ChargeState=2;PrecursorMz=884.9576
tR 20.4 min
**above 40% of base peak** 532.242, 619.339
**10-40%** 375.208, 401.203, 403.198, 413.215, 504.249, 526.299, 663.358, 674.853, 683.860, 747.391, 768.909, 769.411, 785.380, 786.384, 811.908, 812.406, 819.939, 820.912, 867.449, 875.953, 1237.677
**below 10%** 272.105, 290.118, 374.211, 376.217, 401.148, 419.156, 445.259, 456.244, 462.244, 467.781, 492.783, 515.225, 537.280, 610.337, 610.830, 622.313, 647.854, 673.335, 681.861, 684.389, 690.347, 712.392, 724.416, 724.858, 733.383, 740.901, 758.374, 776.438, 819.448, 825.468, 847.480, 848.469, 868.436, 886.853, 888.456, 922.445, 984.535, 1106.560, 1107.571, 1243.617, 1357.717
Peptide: MTGLEPGVHAIHIHEK
Probability correct: 0.99
Runners-up: none in contention
Modified residues: none | Theoretical neutral mass: 1767.9090 Da | Observed mass: 1767.901 Da
Interpreted peaks:
mz,ion
413.22,y3
526.30,y4
663.36,y5
776.44,y6
847.48,y7
984.54,y8
1237.68,y11
619.34,y11++
683.86,y12++
768.91,y14++
819.45,y15++
290.12,b3
403.20,b4
532.24,b5
785.38,b8
922.45,b9
1106.56,b11
1243.62,b12
622.31,b12++
747.39,b14++
811.91,b15++
610.34,y11-H2O++
610.83,y11-NH3++
674.85,y12-H2O++
272.11,b3-H2O
375.21,a4
504.25,a5
875.95,precursor-H2O++
401.20,internal TGLE
462.24,internal PGVHA
769.41,y14++ isotope
812.41,b15++ isotope
1107.57,b11 isotope

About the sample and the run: organism=Flavobacterium sp. F52. Sample details: strain: DSM2064 (UW101); material: whole cells; medium: minimal A medium with xyloglucan. The enzyme used for digestion was trypsin. Spectra were acquired on Orbitrap Fusion.